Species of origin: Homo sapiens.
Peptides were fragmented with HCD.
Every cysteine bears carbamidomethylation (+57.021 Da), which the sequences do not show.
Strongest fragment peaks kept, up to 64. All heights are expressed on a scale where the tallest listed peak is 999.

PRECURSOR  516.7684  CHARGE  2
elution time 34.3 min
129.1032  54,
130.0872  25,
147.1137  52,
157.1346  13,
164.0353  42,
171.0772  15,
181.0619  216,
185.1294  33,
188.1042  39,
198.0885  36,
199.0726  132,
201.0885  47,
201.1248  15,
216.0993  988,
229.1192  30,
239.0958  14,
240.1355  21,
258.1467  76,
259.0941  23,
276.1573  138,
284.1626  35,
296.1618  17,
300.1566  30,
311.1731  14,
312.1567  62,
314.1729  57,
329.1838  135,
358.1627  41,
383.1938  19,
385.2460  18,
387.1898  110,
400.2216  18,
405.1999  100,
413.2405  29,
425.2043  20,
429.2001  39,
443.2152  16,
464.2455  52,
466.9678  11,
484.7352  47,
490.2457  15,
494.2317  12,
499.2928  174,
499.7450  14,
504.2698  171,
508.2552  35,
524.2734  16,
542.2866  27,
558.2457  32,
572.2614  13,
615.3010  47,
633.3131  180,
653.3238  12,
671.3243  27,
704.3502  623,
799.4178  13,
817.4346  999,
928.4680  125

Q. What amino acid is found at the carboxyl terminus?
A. K (lysine).

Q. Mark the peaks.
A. 147.1137 y1, 276.1573 y2, 405.1999 y3, 504.2698 y4, 633.3131 y5, 704.3502 y6, 817.4346 y7, 216.0993 b2, 329.1838 b3, 400.2216 b4, 129.1032 y1-H2O, 130.0872 y1-NH3, 258.1467 y2-H2O, 387.1898 y3-H2O, 615.3010 y5-H2O, 799.4178 y7-H2O, 928.4680 y8-NH3, 464.2455 y8-H2O²⁺, 198.0885 b2-H2O, 199.0726 b2-NH3, 311.1731 b3-H2O, 312.1567 b3-NH3, 383.1938 b4-NH3, 188.1042 a2, 508.2552 precursor-NH3²⁺, 157.1346 int. LA-CO, 185.1294 int. LA, 201.0885 int. AE, 201.1248 int. EV-CO, 229.1192 int. EV, 259.0941 int. EE, 296.1618 int. LAE-H2O, 300.1566 int. AEV, 314.1729 int. LAE, 358.1627 int. EVE, 413.2405 int. LAEV, 429.2001 int. AEVE

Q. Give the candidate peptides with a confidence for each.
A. SQLAEVEEK
Probability correct: 99%
Close rivals: none